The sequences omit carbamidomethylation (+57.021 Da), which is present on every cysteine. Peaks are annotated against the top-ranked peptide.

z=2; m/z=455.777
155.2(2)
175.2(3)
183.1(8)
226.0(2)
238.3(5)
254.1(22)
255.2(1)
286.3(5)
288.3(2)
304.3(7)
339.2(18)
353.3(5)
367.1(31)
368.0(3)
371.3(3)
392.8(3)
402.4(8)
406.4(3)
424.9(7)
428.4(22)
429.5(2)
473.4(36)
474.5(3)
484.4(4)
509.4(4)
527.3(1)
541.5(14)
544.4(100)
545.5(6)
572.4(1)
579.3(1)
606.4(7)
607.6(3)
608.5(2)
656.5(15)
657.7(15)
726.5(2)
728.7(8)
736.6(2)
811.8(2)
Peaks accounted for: 175.2 y1, 288.3 y2, 402.4 y3, 473.4 y4, 544.4 y5, 657.7 y6, 728.7 y7, 183.1 b2, 254.1 b3, 367.1 b4, 509.4 b6, 606.4 b7-NH3, 155.2 a2, 368.0 b4 M+1, 474.5 y4 M+1, 545.5 y5 M+1
Best hit: [Delta:H(2)C(2)]-VGAIAANIR (fair, 80%)

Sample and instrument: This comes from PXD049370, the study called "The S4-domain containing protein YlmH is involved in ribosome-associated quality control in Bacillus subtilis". Source species: Bacillus subtilis subsp. subtilis str. 168. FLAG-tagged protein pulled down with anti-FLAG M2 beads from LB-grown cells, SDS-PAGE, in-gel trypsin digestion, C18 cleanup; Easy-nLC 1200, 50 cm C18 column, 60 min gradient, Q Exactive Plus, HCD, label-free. The sample: strain: 168; material: cells; medium: LB; extract: anti-FLAG affinity pull-down, in-gel tryptic digest. Digestion protease: trypsin. Spectrometer: Q Exactive Plus. Low-resolution MS/MS; allow 0.5 m/z on fragment masses.